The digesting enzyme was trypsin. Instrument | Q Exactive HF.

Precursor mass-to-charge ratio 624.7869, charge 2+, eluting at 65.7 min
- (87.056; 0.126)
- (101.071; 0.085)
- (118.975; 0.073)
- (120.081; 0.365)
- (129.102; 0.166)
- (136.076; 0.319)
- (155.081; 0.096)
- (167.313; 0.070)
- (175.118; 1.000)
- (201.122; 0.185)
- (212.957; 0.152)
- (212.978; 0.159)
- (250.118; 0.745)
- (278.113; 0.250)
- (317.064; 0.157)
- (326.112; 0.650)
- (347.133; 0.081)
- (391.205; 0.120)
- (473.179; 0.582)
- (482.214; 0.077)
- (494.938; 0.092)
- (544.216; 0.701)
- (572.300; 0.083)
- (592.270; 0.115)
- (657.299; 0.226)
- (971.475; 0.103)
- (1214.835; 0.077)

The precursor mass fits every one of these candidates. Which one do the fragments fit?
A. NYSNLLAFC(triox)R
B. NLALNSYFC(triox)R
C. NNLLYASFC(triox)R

Option A. Matched b and y ions per candidate: 7 for A, 3 for B and 3 for C.

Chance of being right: 0.90
Peaks accounted for:
175.118 y1
250.118 a2
544.216 y4
326.112 y2
473.179 y3
120.081 imm. F
136.076 imm. Y
278.113 b2
657.299 y5
87.056 a1
592.270 b5
347.133 b3-18